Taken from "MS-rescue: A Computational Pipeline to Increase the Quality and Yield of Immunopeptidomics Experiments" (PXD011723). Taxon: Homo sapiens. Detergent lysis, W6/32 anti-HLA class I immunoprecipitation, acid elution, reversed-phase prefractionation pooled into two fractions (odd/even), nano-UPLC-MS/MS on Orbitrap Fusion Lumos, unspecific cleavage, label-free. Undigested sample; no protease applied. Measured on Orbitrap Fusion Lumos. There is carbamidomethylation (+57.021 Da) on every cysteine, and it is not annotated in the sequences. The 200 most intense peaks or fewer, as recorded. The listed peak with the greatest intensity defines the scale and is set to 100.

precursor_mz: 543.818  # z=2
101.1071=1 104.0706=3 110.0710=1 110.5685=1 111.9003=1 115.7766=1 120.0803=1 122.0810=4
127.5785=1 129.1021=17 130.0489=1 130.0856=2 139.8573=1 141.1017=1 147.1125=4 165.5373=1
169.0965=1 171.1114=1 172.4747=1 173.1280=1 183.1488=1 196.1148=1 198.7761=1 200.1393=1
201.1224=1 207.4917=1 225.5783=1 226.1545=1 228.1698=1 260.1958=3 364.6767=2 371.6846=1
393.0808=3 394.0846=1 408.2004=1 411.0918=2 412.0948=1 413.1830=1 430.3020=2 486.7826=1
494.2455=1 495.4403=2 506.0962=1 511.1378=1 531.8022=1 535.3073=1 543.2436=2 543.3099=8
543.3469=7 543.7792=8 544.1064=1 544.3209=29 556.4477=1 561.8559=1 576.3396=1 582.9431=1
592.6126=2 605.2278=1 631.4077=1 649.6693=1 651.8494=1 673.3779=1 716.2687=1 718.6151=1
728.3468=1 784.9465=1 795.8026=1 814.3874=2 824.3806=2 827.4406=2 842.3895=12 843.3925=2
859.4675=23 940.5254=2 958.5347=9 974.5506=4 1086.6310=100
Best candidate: KVWQDGILK
Conf.: 99%
Chemical formula: C51H83N13O13
Intensity explained: 55%
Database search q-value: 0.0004
Precursor neutral mass: 1085.621 Da
Identified fragments: 147.11 y_1, 260.20 y_2, 430.30 y_4, 859.47 y_7, 958.53 y_8, 228.17 b_2, 827.44 b_7, 940.53 b_8, 129.10 y_1-18, 130.09 y_1-17, 101.11 a_1, 535.31 precursor-17(2+), 1086.63 precursor